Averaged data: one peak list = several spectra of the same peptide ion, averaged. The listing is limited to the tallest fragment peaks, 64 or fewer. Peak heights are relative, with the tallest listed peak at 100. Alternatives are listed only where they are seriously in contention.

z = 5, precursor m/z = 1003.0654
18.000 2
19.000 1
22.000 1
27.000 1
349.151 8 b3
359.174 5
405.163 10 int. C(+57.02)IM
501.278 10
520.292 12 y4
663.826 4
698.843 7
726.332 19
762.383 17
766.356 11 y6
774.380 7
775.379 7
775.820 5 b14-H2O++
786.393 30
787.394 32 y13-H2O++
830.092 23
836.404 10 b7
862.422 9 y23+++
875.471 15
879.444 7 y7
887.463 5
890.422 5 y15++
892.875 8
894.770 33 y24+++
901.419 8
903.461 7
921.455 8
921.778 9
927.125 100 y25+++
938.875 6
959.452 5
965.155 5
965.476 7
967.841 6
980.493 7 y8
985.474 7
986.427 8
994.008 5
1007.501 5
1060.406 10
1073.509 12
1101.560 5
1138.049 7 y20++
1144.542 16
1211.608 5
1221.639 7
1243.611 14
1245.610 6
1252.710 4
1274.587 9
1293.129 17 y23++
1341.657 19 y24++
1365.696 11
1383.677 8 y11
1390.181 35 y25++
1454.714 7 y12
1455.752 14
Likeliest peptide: QGYFKPN(+0.98)GDESQESFC(+57.02)IMIPPPNVTGSLHMGHAFQQTIMDTMIR
How sure: 0.90
Formula: C218H332N58O68S5
Calculated monoisotopic mass: 5010.2908 Da
From protein: Valine--tRNA ligase (valS, P07118)
Residues: 21-64
Species: Escherichia coli
Order taken from the database: Q1-Y3, F4-N7, G8-I19, P22-V24, T25-H29, M30-H32, F34-Q36, M39-D40, T41-R44

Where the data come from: The sample was prepared from Escherichia coli. Dissociation method: HCD.